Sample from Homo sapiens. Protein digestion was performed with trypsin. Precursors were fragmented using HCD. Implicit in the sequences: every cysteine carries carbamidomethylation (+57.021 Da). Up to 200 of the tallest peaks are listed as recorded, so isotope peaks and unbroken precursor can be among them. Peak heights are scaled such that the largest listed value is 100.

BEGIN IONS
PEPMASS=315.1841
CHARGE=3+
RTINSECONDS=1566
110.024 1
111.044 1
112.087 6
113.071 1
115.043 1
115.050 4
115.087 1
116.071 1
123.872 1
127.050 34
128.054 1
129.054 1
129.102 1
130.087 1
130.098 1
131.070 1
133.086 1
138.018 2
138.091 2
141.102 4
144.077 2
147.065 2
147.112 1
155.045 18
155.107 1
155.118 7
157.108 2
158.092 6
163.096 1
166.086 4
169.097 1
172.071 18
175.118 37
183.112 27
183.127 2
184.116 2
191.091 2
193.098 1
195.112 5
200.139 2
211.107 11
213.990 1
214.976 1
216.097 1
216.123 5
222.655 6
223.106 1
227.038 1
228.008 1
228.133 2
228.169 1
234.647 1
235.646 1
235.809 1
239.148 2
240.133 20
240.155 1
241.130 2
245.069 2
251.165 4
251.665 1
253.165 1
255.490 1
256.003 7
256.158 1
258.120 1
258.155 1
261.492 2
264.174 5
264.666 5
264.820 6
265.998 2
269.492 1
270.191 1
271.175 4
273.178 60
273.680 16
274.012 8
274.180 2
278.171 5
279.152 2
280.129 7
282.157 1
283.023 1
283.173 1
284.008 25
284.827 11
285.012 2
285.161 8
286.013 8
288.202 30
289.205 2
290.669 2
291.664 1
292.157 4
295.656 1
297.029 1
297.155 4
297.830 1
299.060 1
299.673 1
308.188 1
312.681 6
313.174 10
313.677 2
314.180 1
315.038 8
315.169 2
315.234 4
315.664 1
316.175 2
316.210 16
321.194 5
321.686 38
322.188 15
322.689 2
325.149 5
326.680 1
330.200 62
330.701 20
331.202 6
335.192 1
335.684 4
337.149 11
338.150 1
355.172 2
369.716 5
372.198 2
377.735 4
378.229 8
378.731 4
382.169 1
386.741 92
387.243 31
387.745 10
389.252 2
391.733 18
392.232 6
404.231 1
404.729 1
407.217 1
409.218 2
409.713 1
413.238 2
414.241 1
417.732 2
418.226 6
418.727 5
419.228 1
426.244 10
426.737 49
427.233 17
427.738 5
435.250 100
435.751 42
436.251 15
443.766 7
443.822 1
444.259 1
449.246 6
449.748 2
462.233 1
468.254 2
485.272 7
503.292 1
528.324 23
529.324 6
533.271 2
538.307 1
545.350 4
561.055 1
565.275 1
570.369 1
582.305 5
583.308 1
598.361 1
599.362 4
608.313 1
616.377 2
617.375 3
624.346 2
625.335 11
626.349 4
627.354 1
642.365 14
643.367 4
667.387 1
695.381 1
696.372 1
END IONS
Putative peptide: GNLNTRLR, 0.99
Theoretical neutral mass: 942.5359 Da | Bond coverage: 7 of 7 | Source protein: Porphobilinogen deaminase (HMBS, P08397) | Species: Homo sapiens | Precursor neutral mass: 942.530 Da
Annotation: y1 (175.118); y2 (288.202); y3²⁺ (222.655); y4 (545.350); y4²⁺ (273.178); y5²⁺ (330.200); y6²⁺ (386.741); y7²⁺ (443.766); b2 (172.071); y1-H2O (157.108); y1-NH3 (158.092); y2-H2O (270.191); y2-NH3 (271.175); y4-NH3 (528.324); y4-H2O²⁺ (264.174); y4-NH3²⁺ (264.666); y5-NH3 (642.365); y5-H2O²⁺ (321.194); y5-NH3²⁺ (321.686); y6-H2O²⁺ (377.735); y6-NH3²⁺ (378.229); y7-NH3²⁺ (435.250); b2-NH3 (155.045); b4-NH3 (382.169); a2 (144.077); internal NL-CO (200.139); internal NT (216.097); internal NL (228.133); internal TR (258.155); internal NTR (372.198); imm. R-NH3 (112.087); y4²⁺+i (273.680); y4²⁺+2i (274.180); y2+i (289.205); y5-NH3²⁺+i (322.188); y5-NH3²⁺+2i (322.689); y5²⁺+i (330.701); y5²⁺+2i (331.202); y6-NH3²⁺+i (378.731); y6²⁺+i (387.243); y6²⁺+2i (387.745); y7-NH3²⁺+i (435.751); y7-NH3²⁺+2i (436.251); y4-NH3+i (529.324); y5-NH3+i (643.367)